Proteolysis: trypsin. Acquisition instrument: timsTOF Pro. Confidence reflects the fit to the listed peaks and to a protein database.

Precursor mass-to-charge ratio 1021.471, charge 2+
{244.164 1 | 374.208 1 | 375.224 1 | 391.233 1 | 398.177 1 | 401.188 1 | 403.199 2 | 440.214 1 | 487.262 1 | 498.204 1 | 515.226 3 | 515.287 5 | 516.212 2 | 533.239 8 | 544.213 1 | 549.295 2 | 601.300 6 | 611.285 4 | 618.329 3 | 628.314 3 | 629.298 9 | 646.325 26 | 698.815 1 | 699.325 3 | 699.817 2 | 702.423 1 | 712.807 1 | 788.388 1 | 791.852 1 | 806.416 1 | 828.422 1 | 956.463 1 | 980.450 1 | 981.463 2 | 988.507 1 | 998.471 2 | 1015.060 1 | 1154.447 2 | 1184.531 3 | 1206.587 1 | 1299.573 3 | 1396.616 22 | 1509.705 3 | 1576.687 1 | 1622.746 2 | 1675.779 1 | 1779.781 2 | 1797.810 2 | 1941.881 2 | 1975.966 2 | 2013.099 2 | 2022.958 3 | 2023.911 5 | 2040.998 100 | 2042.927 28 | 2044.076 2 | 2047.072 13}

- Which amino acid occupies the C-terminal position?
  K, lysine.

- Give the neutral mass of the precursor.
  Computed: 2040.927 Da. Method: (m/z − 1.00728) × 2.

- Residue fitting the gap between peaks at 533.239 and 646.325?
  The interval measures 113.086 and matches leucine or isoleucine (L/I), residue mass 113.084.

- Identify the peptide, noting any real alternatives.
  MLSSNIPDGFC[+71.0371]EQSAFPK 99%

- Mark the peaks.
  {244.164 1 [y_2] | 374.208 1 [y_3-NH3] | 375.224 1 [unassigned] | 391.233 1 [y_3] | 398.177 1 [unassigned] | 401.188 1 [b_4-H2O] | 403.199 2 [SAFP internal] | 440.214 1 [NIPD internal] | 487.262 1 [unassigned] | 498.204 1 [unassigned] | 515.226 3 [b_5-H2O] | 515.287 5 [unassigned] | 516.212 2 [b_5-NH3] | 533.239 8 [b_5] | 544.213 1 [unassigned] | 549.295 2 [y_5] | 601.300 6 [unassigned] | 611.285 4 [unassigned] | 618.329 3 [a_6] | 628.314 3 [b_6-H2O] | 629.298 9 [b_6-NH3] | 646.325 26 [b_6] | 698.815 1 [y_12^2] | 699.325 3 [unassigned] | 699.817 2 [unassigned] | 702.423 1 [unassigned] | 712.807 1 [unassigned] | 788.388 1 [y_7-H2O] | 791.852 1 [unassigned] | 806.416 1 [y_7] | 828.422 1 [unassigned] | 956.463 1 [unassigned] | 980.450 1 [y_8] | 981.463 2 [unassigned] | 988.507 1 [unassigned] | 998.471 2 [unassigned] | 1015.060 1 [unassigned] | 1154.447 2 [unassigned] | 1184.531 3 [y_10] | 1206.587 1 [unassigned] | 1299.573 3 [y_11] | 1396.616 22 [y_12] | 1509.705 3 [y_13] | 1576.687 1 [unassigned] | 1622.746 2 [unassigned] | 1675.779 1 [unassigned] | 1779.781 2 [y_16-H2O] | 1797.810 2 [y_16] | 1941.881 2 [unassigned] | 1975.966 2 [unassigned] | 2013.099 2 [unassigned] | 2022.958 3 [unassigned] | 2023.911 5 [unassigned] | 2040.998 100 [unassigned] | 2042.927 28 [unassigned] | 2044.076 2 [unassigned] | 2047.072 13 [unassigned]}

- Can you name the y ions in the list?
  y2, y3, y5, y7, y8, y10, y11, y12, y13 and y16.

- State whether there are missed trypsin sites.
  None.

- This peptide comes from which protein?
  Ankyrin-3 (ANK3, Q12955), residues 2970 to 2987.